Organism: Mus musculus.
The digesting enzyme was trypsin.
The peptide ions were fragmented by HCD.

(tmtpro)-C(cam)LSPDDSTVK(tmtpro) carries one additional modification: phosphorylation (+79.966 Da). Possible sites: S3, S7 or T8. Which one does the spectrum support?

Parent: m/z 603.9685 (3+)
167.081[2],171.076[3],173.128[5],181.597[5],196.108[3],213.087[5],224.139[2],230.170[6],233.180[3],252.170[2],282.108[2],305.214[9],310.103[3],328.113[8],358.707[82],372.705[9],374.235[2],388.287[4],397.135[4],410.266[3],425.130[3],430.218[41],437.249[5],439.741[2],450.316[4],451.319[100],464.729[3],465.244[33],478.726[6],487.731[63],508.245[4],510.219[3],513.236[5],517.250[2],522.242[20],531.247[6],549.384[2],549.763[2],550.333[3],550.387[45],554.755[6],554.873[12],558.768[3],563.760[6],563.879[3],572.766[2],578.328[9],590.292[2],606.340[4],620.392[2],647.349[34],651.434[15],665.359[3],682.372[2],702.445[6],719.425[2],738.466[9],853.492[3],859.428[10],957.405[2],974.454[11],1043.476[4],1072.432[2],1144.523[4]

With the modification at S3, the peptide reads (tmtpro)-C(cam)LS(ph)PDDSTVK(tmtpro). Looking at y4 at 738.466, y5 at 853.492 and b5 at 957.405, the match is with S3, not with S7. The ions y3 at 651.434, y4 at 738.466 and y5 at 853.492 fit S3 and not T8.

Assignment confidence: 99%
Matched peaks: 451.32 = y1, 550.39 = y2, 651.43 = y3, 738.47 = y4, 853.49 = y5, 465.24 = b1, 578.33 = b2, 957.41 = b5, 1072.43 = b6, 647.35 = b3-H3PO4, 859.43 = b5-H3PO4, 974.45 = b6-H3PO4, 437.25 = a1, 550.33 = a2, 213.09 = internal-PD, 328.11 = internal-PDD, 305.21 = cleaved tag